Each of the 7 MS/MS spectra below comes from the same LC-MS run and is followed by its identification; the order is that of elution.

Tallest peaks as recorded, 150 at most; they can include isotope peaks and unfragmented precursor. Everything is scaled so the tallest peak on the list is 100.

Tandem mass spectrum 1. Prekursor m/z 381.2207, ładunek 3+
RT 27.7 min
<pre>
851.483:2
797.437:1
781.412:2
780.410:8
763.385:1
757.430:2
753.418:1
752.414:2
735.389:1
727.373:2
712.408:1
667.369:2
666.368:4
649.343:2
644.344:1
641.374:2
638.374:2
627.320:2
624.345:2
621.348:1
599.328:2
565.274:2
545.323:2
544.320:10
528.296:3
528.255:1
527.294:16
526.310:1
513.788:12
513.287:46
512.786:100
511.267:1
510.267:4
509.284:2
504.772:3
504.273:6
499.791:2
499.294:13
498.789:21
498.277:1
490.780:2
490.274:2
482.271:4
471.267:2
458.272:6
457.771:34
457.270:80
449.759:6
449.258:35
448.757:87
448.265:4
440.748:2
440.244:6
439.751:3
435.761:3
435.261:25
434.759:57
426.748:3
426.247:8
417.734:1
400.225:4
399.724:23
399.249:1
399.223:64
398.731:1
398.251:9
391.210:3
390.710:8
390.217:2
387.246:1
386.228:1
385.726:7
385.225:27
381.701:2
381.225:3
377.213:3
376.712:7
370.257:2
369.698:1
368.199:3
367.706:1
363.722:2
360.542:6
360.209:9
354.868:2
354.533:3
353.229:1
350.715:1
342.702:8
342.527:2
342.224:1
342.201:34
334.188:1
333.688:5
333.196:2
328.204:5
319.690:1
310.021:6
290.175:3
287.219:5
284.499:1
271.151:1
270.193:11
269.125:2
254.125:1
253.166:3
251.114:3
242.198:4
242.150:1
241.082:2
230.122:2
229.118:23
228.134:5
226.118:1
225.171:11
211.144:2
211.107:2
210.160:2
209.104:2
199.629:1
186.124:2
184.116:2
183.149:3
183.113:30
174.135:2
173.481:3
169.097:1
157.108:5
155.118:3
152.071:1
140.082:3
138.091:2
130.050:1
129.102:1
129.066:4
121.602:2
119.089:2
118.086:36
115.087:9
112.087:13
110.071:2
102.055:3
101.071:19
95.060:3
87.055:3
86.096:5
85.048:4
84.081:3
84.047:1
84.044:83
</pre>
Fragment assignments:
ion	m/z
y1	118.09
b2	270.19
b3	398.25
b3^2	199.63
b4	527.29
b5^2	342.20
b6	797.44
b6^2	399.22
b7^2	448.76
b8^2	512.79
y2-H2O	228.13
y2-NH3	229.12
y6-NH3	727.37
b2-NH3	253.17
b4-H2O	509.28
b4-NH3	510.27
b5-NH3	666.37
b5-H2O^2	333.20
b5-NH3^2	333.69
b6-NH3	780.41
b6-H2O^2	390.22
b6-NH3^2	390.71
b7-H2O^2	439.75
b7-NH3^2	440.24
b8-NH3^2	504.27
a2	242.20
a3	370.26
internal-LQ	242.15
internal-RN	271.15
internal-RNVQ	498.28
internal-QERN	528.26
imm E-H2O	84.04
imm L/I	86.10
imm N	87.06
imm Q	101.07
imm E	102.06
imm R-NH3	112.09
imm E-H2O M+1	85.05
y1 M+1	119.09
y2-NH3 M+1	230.12
b5-NH3^2 M+1	334.19
b5^2 M+1	342.70
b6-NH3^2 M+1	391.21
b6^2 M+1	399.72
b6^2 M+2	400.23
b7-NH3^2 M+1	440.75
b7^2 M+1	449.26
b7^2 M+2	449.76
b8-NH3^2 M+1	504.77
b4-NH3 M+1	511.27
b8^2 M+1	513.29
b8^2 M+2	513.79
b4 M+1	528.30
b5-NH3 M+1	667.37
b6-NH3 M+1	781.41
Peptide matches:
#1 RLQERNVQV, probability 99%
Calculated monoisotopic mass: 1140.6364 Da | Mass error: +3.4 ppm | Share of listed intensity explained: 58% | From protein: Phosphoserine phosphatase (PSPH, P78330) | Residues the ladder does not order: R1-L2

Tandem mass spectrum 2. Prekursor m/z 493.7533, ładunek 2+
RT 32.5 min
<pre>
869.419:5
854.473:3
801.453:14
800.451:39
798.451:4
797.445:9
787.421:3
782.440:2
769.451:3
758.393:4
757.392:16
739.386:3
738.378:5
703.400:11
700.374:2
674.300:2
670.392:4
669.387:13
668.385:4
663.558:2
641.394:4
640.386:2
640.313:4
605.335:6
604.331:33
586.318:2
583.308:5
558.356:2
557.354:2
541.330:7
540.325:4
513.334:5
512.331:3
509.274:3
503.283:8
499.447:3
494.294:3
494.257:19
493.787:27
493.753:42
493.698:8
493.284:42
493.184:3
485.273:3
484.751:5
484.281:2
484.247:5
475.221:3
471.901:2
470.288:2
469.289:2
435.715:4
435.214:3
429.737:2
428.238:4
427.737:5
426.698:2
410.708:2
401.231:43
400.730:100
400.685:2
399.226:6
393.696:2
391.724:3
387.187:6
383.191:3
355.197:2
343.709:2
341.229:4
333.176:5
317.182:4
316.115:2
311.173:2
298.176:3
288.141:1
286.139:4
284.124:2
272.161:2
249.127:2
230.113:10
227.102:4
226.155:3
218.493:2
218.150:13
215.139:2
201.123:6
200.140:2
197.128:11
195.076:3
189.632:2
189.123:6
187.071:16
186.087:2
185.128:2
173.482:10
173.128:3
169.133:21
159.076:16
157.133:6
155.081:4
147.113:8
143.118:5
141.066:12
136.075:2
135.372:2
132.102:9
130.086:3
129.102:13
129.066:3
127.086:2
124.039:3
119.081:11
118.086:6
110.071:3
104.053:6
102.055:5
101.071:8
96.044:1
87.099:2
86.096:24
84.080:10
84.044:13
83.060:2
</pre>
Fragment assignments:
ion	m/z
y1	118.09
y2	249.13
y4	475.22
y6	700.37
y7	757.39
b2	230.11
b7	738.38
b8	869.42
b8^2	435.21
b8-NH3^2	426.70
precursor^2	493.75
imm E-H2O	84.04
imm K-NH3	84.08
imm Q	101.07
imm E	102.06
imm M	104.05
b8^2 M+1	435.72
precursor^2 M+1	494.26
b7 M+1	739.39
y7 M+1	758.39
Peptide matches:
#1 TQGPKPEMV, probability 90%
Calculated monoisotopic mass: 985.4903 Da | Mass error: +1.8 ppm | Share of listed intensity explained: 18% | From protein: Receptor-type tyrosine-protein phosphatase U (PTPRU, Q92729) | Residues the ladder does not order: T1-Q2, P4-K5, P6-E7
Another precursor seems to contribute: ALRAGAQQGL, 2+, precursor 492.78. Ions: y1 132.10, b2 185.13, y2 189.12, y3 317.18, b3 341.23, b5 469.29, b6 540.33, b7 668.39

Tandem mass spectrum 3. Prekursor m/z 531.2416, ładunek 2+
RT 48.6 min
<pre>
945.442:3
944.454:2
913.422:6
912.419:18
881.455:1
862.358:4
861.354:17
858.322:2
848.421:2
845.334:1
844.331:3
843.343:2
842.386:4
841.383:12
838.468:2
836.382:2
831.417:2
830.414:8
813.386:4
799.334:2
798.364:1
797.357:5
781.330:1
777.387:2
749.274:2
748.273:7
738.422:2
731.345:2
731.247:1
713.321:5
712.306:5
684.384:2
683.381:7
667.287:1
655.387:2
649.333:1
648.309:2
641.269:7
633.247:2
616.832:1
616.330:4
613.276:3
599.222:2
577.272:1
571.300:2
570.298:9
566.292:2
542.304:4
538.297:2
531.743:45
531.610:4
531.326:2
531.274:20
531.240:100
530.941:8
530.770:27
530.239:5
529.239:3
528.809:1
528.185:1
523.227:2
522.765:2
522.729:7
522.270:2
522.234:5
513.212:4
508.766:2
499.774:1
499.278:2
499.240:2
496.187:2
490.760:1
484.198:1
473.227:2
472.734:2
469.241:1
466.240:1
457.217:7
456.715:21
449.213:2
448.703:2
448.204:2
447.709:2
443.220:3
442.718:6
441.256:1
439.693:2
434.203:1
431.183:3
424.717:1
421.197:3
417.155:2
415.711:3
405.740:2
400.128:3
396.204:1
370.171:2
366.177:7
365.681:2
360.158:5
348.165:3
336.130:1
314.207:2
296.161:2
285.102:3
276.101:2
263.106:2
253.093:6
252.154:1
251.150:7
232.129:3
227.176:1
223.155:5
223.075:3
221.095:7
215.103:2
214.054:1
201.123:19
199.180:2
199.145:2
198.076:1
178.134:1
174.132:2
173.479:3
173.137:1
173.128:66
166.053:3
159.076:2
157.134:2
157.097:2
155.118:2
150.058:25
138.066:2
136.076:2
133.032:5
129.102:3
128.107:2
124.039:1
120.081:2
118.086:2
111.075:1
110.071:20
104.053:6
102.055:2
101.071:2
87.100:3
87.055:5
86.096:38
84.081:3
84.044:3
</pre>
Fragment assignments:
ion	m/z
y1	150.06
y2	221.10
y4	496.19
y5	633.25
y6	748.27
y7	861.35
y7^2	431.18
b2	201.12
b3	314.21
b5	566.29
b6	713.32
b7	841.38
b7^2	421.20
b8	912.42
b8^2	456.72
y6-NH3	731.25
y7-CH4SO	797.36
y7-H2O	843.34
y7-NH3	844.33
b6-CH4SO	649.33
b6-H2O^2	348.17
b7-CH4SO	777.39
b8-CH4SO	848.42
b8-H2O^2	447.71
b8-NH3^2	448.20
a2	173.13
a5	538.30
a7	813.39
precursor-CH4SO^2	499.24
precursor-H2O^2	522.23
precursor-NH3^2	522.73
precursor^2	531.24
internal-LL-CO	199.18
internal-LL	227.18
internal-DH	253.09
internal-M(+15.99)Q	276.10
internal-HM(+15.99)	285.10
internal-LDH	366.18
internal-DHM(+15.99)	400.13
internal-HM(+15.99)QA	484.20
internal-LDHM(+15.99)	513.21
internal-DHM(+15.99)Q	528.19
imm Q-NH3	84.04
imm L/I	86.10
imm Q	101.07
imm M	104.05
imm H	110.07
imm L/I M+1	87.10
imm H M+1	111.08
a2 M+1	174.13
b8-NH3^2 M+1	448.70
b8^2 M+1	457.22
precursor-NH3^2 M+1	523.23
y6 M+1	749.27
y7-CH4SO M+1	798.36
b7 M+1	842.39
y7-NH3 M+1	845.33
y7 M+1	862.36
b8 M+1	913.42
Peptide matches:
#1 SLLDHM(+15.99)QAM, probability 99%
Calculated monoisotopic mass: 1060.4682 Da | Mass error: +0.5 ppm | Share of listed intensity explained: 61% | From protein: Gamma-tubulin complex component 3 (TUBGCP3, Q96CW5) | Residues the ladder does not order: S1-L2

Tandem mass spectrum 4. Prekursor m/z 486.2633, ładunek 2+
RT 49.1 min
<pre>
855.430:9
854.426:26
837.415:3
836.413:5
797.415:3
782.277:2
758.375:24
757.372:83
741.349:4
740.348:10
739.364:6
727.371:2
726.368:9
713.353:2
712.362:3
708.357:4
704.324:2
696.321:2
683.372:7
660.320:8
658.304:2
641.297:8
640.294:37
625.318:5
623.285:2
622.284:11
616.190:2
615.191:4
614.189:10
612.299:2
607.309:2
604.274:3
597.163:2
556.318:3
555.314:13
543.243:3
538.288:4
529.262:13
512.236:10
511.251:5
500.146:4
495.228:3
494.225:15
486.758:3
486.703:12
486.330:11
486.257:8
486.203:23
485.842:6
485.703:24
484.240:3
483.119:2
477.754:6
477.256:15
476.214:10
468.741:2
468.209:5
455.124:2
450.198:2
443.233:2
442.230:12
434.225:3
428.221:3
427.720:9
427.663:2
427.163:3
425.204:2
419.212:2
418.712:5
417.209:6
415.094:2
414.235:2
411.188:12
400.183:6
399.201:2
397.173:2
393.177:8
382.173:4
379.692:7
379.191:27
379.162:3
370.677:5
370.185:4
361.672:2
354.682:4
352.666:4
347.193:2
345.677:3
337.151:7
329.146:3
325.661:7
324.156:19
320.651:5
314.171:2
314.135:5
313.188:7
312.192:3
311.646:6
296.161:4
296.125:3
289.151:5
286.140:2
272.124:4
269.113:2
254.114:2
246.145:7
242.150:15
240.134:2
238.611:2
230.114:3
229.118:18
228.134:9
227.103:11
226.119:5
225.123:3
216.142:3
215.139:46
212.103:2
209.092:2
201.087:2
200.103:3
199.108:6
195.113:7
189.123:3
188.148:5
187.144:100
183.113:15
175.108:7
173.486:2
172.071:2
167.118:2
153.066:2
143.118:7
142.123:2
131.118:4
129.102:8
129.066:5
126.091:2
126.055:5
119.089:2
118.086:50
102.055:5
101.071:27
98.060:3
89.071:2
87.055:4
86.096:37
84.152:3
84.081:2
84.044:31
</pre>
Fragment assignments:
ion	m/z
y1	118.09
y2	175.11
y3	289.15
y4	417.21
b2	242.15
b3	313.19
b4	442.23
b5	555.31
b6	683.37
b7	797.42
y3-NH3	272.12
y4-H2O	399.20
y4-NH3	400.18
y7-H2O	712.36
y7-NH3	713.35
b2-NH3	225.12
b3-NH3	296.16
b4-NH3	425.20
b5-NH3	538.29
a4	414.24
precursor-H2O^2	477.26
internal-AEI	314.17
internal-QAE	329.15
imm E-H2O	84.04
imm L/I	86.10
imm N	87.06
imm Q	101.07
imm E	102.06
y1 M+1	119.09
b4 M+1	443.23
precursor-H2O^2 M+1	477.75
b5 M+1	556.32
Peptide matches:
#1 IQAEIQNGV, probability 99%
Calculated monoisotopic mass: 970.5084 Da | Mass error: +3.8 ppm | Share of listed intensity explained: 24% | From protein: Aminoacyl tRNA synthase complex-interacting multifunctional protein 1 (AIMP1, Q12904) | Residues the ladder does not order: I1-Q2
Another precursor seems to contribute: TLPPESTQV, 2+, precursor 486.26. Ions: b2 215.14, y2 246.15, b3 312.19, y3 347.19, y4 434.23, b6 625.32, y6 660.32, b7 726.37, y7 757.37, b8 854.43

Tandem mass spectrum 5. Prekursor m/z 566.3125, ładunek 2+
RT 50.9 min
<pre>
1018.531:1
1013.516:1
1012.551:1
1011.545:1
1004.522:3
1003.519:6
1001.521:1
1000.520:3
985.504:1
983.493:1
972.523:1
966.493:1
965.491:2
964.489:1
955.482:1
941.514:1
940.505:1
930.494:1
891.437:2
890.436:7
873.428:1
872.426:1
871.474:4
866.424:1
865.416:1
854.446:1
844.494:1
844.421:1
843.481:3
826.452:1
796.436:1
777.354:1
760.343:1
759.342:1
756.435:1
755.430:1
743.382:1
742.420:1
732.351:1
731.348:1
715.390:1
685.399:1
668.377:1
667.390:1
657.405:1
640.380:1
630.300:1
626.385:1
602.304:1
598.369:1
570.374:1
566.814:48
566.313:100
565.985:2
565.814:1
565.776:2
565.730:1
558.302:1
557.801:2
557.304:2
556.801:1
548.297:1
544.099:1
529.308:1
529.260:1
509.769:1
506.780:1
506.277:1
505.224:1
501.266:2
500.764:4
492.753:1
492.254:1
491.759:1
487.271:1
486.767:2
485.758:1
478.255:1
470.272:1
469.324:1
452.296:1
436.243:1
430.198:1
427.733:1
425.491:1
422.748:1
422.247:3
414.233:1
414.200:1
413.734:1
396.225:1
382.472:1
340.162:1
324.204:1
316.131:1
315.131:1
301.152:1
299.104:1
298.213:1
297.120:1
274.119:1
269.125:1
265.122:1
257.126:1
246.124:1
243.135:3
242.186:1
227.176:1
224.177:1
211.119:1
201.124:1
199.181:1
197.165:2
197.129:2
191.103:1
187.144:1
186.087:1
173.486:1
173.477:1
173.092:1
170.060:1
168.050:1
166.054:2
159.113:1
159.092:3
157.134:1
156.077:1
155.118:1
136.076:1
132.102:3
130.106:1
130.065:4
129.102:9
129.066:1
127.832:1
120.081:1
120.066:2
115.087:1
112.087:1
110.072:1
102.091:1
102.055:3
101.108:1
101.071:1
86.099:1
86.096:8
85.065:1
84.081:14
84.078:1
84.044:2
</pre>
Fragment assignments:
ion	m/z
y1	132.10
y7	890.44
y8	1003.52
b2	242.19
b4	469.32
b5	598.37
b6	685.40
b7	871.47
b7^2	436.24
b8	1000.52
b8^2	500.76
y2-H2O	243.14
y7-H2O	872.43
y8-H2O	985.50
b2-H2O	224.18
b4-NH3	452.30
b6-H2O	667.39
b6-NH3	668.38
b7-NH3	854.45
b7-NH3^2	427.73
b8-NH3	983.49
b8-H2O^2	491.76
b8-NH3^2	492.25
a1	101.11
a5	570.37
a6	657.41
a7	843.48
a8	972.52
precursor-H2O^2	557.30
precursor-NH3^2	557.80
precursor^2	566.31
internal-SW-CO	246.12
internal-SW	274.12
internal-WE	316.13
internal-LARE	470.27
imm E-H2O	84.04
imm K-NH3	84.08
imm L/I	86.10
imm E	102.06
imm R-NH3	112.09
imm W	159.09
b8-NH3^2 M+1	492.75
b8^2 M+1	501.27
precursor-NH3^2 M+1	558.30
precursor^2 M+1	566.81
y7-H2O M+1	873.43
y7 M+1	891.44
b8 M+1	1001.52
y8 M+1	1004.52
Peptide matches:
#1 KLARESWEL, probability 99%
Calculated monoisotopic mass: 1130.6084 Da | Mass error: +1.8 ppm | Share of listed intensity explained: 75% | From protein: Integrator complex subunit 10 (INTS10, Q9NVR2) | Residues the ladder does not order: A3-R4

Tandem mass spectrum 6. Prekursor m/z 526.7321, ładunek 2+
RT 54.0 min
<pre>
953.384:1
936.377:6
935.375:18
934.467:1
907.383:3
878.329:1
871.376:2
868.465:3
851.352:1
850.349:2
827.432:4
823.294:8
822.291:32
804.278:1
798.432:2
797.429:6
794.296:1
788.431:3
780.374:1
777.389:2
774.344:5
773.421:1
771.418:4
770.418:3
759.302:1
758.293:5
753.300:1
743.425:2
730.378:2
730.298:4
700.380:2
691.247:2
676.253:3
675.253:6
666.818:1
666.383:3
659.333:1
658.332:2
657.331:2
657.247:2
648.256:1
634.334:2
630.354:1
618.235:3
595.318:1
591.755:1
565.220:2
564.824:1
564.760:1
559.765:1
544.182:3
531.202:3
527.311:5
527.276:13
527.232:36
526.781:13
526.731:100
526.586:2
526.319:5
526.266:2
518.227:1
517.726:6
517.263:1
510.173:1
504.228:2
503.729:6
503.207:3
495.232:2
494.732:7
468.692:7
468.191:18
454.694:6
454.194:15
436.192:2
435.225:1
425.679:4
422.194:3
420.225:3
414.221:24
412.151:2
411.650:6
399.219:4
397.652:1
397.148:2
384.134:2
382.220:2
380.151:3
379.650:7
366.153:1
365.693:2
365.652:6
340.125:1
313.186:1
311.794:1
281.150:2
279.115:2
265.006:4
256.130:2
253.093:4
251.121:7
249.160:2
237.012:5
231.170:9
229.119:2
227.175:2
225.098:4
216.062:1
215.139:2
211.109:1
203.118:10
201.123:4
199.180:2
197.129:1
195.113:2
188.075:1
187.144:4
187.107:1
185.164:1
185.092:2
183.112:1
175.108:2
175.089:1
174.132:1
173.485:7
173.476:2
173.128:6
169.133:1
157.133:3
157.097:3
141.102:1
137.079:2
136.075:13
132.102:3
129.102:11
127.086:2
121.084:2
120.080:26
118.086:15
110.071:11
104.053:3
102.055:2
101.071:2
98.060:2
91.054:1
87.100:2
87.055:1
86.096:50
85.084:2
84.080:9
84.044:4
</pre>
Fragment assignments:
ion	m/z
y1	118.09
y2	231.17
y4	435.23
y7	774.34
b2	279.12
b4	531.20
b5	618.24
b6	675.25
b7	822.29
b7^2	411.65
b8	935.38
b8^2	468.19
y6-CH4SO	595.32
b6-H2O	657.25
b7-CH4SO	758.29
b7-H2O	804.28
b8-CH4SO	871.38
a2	251.12
a4	503.21
a7	794.30
a8	907.38
precursor-CH4SO^2	494.73
precursor-H2O^2	517.73
precursor^2	526.73
internal-HS	225.10
internal-DH	253.09
internal-DHS	340.13
internal-MDH	384.13
internal-DHSG	397.15
imm L/I	86.10
imm M	104.05
imm H	110.07
imm F	120.08
imm L/I M+1	87.10
imm F M+1	121.08
b7^2 M+1	412.15
b8^2 M+1	468.69
precursor-CH4SO^2 M+1	495.23
precursor-H2O^2 M+1	518.23
precursor^2 M+1	527.23
b6 M+1	676.25
b7-CH4SO M+1	759.30
b7 M+1	823.29
b8 M+1	936.38
Peptide matches:
#1 FMDHSGM(+15.99)LV, probability 99%
Calculated monoisotopic mass: 1051.4467 Da | Mass error: +2.8 ppm | Share of listed intensity explained: 56% | From protein: eIF-2-alpha kinase GCN2 (EIF2AK4, Q9P2K8) | Residues the ladder does not order: F1-M2, D3-H4

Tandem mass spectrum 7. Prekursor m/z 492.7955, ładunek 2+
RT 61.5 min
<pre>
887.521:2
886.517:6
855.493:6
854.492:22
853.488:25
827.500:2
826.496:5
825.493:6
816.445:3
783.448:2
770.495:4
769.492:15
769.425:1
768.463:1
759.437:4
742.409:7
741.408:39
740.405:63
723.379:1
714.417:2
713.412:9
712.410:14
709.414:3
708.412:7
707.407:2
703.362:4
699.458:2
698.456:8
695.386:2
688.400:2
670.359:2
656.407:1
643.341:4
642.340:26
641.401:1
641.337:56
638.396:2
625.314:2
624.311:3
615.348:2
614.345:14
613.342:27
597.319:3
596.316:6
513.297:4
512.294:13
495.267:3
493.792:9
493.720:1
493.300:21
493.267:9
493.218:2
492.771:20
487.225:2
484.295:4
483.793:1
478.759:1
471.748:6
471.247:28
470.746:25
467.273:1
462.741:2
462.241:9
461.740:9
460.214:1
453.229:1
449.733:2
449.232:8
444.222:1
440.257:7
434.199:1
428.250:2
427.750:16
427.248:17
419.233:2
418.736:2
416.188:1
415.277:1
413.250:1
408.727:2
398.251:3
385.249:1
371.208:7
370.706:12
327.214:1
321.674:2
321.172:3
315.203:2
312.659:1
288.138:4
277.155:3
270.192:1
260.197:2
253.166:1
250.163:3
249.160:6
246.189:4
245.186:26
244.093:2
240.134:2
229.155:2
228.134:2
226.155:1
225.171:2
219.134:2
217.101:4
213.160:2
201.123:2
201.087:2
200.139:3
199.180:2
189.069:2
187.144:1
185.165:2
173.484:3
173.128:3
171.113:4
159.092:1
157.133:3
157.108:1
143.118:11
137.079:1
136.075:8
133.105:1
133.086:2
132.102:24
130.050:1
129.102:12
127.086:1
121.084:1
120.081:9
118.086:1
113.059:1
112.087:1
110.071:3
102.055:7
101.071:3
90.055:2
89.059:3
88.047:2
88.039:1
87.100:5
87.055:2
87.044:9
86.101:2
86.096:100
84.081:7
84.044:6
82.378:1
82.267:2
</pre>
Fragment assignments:
ion	m/z
y1	132.10
y2	245.19
b2	270.19
b3	327.21
b4	398.25
b5	512.29
b6	641.34
b6^2	321.17
b7	740.41
b7^2	370.71
b8	853.49
b8^2	427.25
b2-NH3	253.17
b5-NH3	495.27
b6-NH3	624.31
b6-NH3^2	312.66
b7-NH3	723.38
b8-NH3^2	418.74
a5	484.30
a6	613.34
a7	712.41
a8	825.49
precursor-H2O^2	483.79
internal-LG-CO	143.12
internal-LG	171.11
internal-VL-CO	185.17
internal-VL	213.16
internal-NE	244.09
imm E-H2O	84.04
imm L/I	86.10
imm N	87.06
imm E	102.06
imm R-NH3	112.09
y1 M+1	133.11
y2 M+1	246.19
b6^2 M+1	321.67
b7^2 M+1	371.21
b8-NH3^2 M+1	419.23
b8^2 M+1	427.75
b8^2 M+2	428.25
b5 M+1	513.30
a6 M+1	614.35
a6 M+2	615.35
b6-NH3 M+1	625.31
b6 M+1	642.34
b6 M+2	643.34
a7 M+1	713.41
a7 M+2	714.42
b7 M+1	741.41
b7 M+2	742.41
a8 M+1	826.50
a8 M+2	827.50
b8 M+1	854.49
b8 M+2	855.49
Peptide matches:
#1 RLGANEVLL, probability 99%
Calculated monoisotopic mass: 983.5764 Da | Mass error: +0.1 ppm | Share of listed intensity explained: 61% | From protein: Kelch-like protein 12 (KLHL12, Q53G59) | Residues the ladder does not order: R1-L2

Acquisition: Origin (species): Homo sapiens. Sample details: run type: fraction series; strain: SK-N-MC expressing HLA-A*02:01; material: cells; health: Ewing sarcoma; treatment: interferon gamma; dose: 100 IU/mL; time: 24 h; extract: HLA class I peptides (bb7.2 immunoprecipitation); fraction: 2. No protease digestion was performed before the peptides were measured. Which instrument and fragmentation? Orbitrap Fusion and HCD.